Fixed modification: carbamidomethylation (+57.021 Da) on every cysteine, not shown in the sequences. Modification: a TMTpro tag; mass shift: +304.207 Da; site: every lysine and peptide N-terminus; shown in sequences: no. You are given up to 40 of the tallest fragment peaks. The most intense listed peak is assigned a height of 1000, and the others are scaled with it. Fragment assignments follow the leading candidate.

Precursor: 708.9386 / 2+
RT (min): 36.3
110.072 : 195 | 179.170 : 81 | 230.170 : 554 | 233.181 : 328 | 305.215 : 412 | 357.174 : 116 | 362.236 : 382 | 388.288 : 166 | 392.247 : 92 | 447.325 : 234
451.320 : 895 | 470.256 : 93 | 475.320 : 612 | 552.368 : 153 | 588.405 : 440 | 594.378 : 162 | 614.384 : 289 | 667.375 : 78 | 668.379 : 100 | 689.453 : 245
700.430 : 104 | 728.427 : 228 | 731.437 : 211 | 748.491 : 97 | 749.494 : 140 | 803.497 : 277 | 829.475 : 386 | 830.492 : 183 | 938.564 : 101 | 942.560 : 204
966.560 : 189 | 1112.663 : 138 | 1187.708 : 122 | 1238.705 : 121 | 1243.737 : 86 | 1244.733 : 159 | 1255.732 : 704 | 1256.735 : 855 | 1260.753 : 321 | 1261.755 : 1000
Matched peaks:
305.22 → whole tag
362.24 → b1
447.33 → a2
451.32 → y1
475.32 → b2
588.41 → b3
614.38 → y2
689.45 → b4
700.43 → p-NH3²⁺
728.43 → y3
803.50 → b5
829.48 → y4
938.56 → a6
942.56 → y5
966.56 → b6
Call: GIITNYK (0.99)
Mods: only the fixed ones | Monoisotopic mass: 1415.8633 Da | Mass error: -0.5 ppm | Matched intensity: 44% | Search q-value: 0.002 | Stretches of unproven order: none

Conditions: This one is from Homo sapiens. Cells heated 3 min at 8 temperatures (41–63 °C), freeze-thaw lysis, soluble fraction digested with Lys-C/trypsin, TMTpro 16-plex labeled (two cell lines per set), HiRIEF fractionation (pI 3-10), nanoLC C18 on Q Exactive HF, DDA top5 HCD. The sample: material: cells; health: childhood B cell precursor acute lymphoblastic leukemia; extract: soluble protein after heat treatment; fraction: 57. Proteins were digested with trypsin. Measured on Q Exactive HF (HCD).